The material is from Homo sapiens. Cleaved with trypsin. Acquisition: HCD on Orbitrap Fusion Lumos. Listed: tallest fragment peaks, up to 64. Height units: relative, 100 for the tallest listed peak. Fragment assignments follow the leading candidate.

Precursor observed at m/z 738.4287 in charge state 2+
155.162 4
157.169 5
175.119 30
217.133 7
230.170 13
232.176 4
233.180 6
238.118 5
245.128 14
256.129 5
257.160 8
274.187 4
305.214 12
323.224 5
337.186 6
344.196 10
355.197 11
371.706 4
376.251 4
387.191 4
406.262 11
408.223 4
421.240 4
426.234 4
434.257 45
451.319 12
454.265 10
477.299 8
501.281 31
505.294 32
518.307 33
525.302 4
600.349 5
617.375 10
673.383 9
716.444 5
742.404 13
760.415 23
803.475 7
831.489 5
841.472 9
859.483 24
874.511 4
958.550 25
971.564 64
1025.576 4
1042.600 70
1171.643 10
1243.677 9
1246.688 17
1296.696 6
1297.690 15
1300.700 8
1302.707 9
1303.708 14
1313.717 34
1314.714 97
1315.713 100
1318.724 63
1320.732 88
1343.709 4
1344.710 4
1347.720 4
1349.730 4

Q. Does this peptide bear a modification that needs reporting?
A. Modified: yes (a TMTpro tag on the N-terminus).

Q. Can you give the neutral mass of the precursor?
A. 1474.843 Da; that is (m/z − 1.00728) times 2.

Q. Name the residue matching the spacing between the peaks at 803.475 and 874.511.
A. The gap is 71.036, which matches alanine (A), residue mass 71.037.

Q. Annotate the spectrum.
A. y1 +R 175.119, y2 +V 274.187, y4 +PF 518.307, y5 +V 617.375, y6 +V 716.444, y7 +S 803.475, y8 +A 874.511, y9 +P 971.564, y10 +A 1042.600, b1 +(tmtpro)-E 434.257, b2 +A 505.294, b4 +PA 673.383, b5 +S 760.415, b6 +V 859.483, b7 +V 958.550, y2-NH3 257.160, y4-NH3 501.281, y5-NH3 600.349, y10-NH3 1025.576, b5-H2O 742.404, b6-H2O 841.472, a1 406.262, a2 477.299, a6 831.489, internal-PF-CO 217.133, internal-PAS-H2O 238.118, internal-PF 245.128, internal-PAS 256.129, internal-VPF 344.196, internal-PASV 355.197, internal-PASVV 454.265, cleaved tag 305.214

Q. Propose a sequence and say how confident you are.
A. (tmtpro)-EAPASVVPFVR 99%